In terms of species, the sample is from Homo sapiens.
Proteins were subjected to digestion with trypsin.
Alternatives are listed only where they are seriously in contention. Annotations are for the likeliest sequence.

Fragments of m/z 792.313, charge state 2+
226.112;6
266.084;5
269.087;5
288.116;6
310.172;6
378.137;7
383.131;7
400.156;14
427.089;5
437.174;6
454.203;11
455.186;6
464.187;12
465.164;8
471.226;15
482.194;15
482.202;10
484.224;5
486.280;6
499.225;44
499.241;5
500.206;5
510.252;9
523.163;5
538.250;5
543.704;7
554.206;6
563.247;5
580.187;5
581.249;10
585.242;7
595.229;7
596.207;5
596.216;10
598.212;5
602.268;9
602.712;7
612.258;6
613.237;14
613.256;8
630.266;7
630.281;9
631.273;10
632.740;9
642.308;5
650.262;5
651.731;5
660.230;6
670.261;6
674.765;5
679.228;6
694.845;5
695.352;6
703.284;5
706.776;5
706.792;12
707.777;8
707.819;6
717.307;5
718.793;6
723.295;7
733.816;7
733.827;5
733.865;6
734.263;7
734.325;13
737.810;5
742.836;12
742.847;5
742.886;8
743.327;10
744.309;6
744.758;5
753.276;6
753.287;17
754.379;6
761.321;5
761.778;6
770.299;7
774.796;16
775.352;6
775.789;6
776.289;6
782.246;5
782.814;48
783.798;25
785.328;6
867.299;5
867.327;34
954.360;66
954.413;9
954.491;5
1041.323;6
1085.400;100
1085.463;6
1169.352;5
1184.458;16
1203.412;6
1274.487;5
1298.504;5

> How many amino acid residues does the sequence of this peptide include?
Peptide length = 13 residues.

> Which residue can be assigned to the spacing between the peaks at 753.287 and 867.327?
Measured gap 114.040 versus residue mass 114.043: a match to asparagine (N).

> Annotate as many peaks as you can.
310.172 (y2 +YK), 510.252 (y4 +EA), 753.287 (y5 +Y[Phospho]), 867.327 (y6 +N), 954.360 (y7 +S), 1085.400 (y8 +M), 1184.458 (y9 +V), 1298.504 (y10 +N), 706.776 (y11++ +N), 400.156 (b4), 499.225 (b5 +V), 630.266 (b6 +M), 717.307 (b7 +S), 1203.412 (b10 +NY[Phospho]E), 269.087 (b3-NH3), 383.131 (b4-NH3), 482.202 (b5-NH3), 612.258 (b6-H2O), 613.237 (b6-NH3), 602.268 (a6), 743.327 (p-H3PO4++), 783.798 (p-NH3++)

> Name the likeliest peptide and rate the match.
1) GNNNVMSNY[Phospho]EAYK (prob. 0.98)

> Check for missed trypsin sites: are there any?
There are none.

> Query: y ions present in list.
y2, y4, y5, y6, y7, y8, y9, y10 and y11.